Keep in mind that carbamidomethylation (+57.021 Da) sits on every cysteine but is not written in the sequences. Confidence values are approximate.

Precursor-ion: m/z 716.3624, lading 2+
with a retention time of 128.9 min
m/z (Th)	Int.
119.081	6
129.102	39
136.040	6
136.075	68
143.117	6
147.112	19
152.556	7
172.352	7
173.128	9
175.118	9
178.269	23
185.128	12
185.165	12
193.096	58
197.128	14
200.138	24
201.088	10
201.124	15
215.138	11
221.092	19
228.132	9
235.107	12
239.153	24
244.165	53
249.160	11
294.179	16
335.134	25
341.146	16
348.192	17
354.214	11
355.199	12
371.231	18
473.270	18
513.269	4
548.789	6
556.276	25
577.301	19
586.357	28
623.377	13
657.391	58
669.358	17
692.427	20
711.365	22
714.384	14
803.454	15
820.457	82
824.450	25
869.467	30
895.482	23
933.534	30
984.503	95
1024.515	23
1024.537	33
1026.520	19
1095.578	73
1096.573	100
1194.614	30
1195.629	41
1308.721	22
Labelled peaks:
- 147.112: y1 +K
- 294.179: y2 +F
- 556.276: y4 +DF
- 669.358: y5 +L
- 869.467: y7 +SL
- 984.503: y8 +D
- 221.092: b2 +GY
- 335.134: b3 +N
- 129.102: y1-H2O
- 1194.614: y10-NH3
- 193.096: a2
- 136.075: Y immonium
Candidates, best first: {"GYNIDSLLDFFK": "confident"}
Modified residues: none
Theoretical neutral mass: 1430.7082 Da
Intensity explained: 30%
Bond coverage: 8 of 11
Protein match: Redox-sensing transcriptional repressor Rex (rex, P60385)
Protein positions: 65-76
Neutral mass: 1430.710 Da
Residues whose order the peaks leave open: G1-Y2, S6-L7, D9-F10

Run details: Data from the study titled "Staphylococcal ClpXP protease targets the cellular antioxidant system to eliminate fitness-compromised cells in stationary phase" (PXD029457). The sample derives from Staphylococcus aureus. The digestion used trypsin. Acquisition was done on Orbitrap Fusion Lumos.